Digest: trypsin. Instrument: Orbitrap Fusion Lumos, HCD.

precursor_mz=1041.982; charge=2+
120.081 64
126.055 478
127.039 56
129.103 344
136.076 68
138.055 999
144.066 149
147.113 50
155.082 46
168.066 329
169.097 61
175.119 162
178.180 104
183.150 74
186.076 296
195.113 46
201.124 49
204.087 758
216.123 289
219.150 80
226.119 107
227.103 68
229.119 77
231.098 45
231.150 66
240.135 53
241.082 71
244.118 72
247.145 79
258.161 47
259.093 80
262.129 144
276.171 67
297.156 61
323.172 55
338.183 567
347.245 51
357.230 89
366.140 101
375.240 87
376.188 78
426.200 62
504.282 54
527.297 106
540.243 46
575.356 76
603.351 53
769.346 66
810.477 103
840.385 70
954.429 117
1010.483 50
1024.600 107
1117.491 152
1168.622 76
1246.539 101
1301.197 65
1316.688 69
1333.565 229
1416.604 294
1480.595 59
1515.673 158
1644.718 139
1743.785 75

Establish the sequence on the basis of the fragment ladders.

With m/z 1041.982 and charge 2+, the precursor has a neutral mass of 2081.949 Da.

y ladder, read from the C-terminal end, beginning with water plus a proton (19.018):
y1 175.119: +156.101 = R
y2 338.183: +163.064 = Y
y4 540.243: +202.060 = a gap consistent with A + M, or D + S
y6 769.346: +229.103 = a gap consistent with Q + T
y7 840.385: +71.039 = A
y8 954.429: +114.044 = N
y9 1117.491: +163.062 = Y
y10 1246.539: +129.048 = E
y11 1333.565: +87.026 = S
y12 1480.595: +147.030 = M(+15.99)
The gap from the last y ion to the whole peptide (MH+) is 602.36, which corresponds to a gap (residues unknown)

b ladder, starting at 1.007 for a proton, read from the N-terminus:
b2 276.171: +275.164 = a gap consistent with F + K
b3 375.240: +99.069 = V
b4 504.282: +129.042 = E
b5 603.351: +99.069 = V

Putting the steps together: {275.164}VEVM[Oxidation]SEYNA{229.103}{202.060}YR. This is not a full sequence.

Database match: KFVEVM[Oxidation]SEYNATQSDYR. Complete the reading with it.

KF accounts for the 275.164 gap (calc. 275.163).
TQ accounts for the 229.103 gap (calc. 229.106).
SD accounts for the 202.060 gap (calc. 202.059).
Peptide mass: 2081.936 Da (calculated).

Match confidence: 99%
Matched peaks:
338.183  y2
1416.604  y12-CH4SO
1333.565  y11
175.119  y1
1515.673  y13-CH4SO
1117.491  y9
1644.718  y14-CH4SO
954.429  y8
1246.539  y10
357.230  b3-H2O
375.240  b3
376.188  int(FVE)
575.356  a5
1743.785  y15-CH4SO
840.385  y7
136.076  Imm-Y
276.171  b2
769.346  y6
120.081  Imm-F
1480.595  y12
504.282  b4
603.351  b5
347.245  a3
258.161  b2-H2O
540.243  y4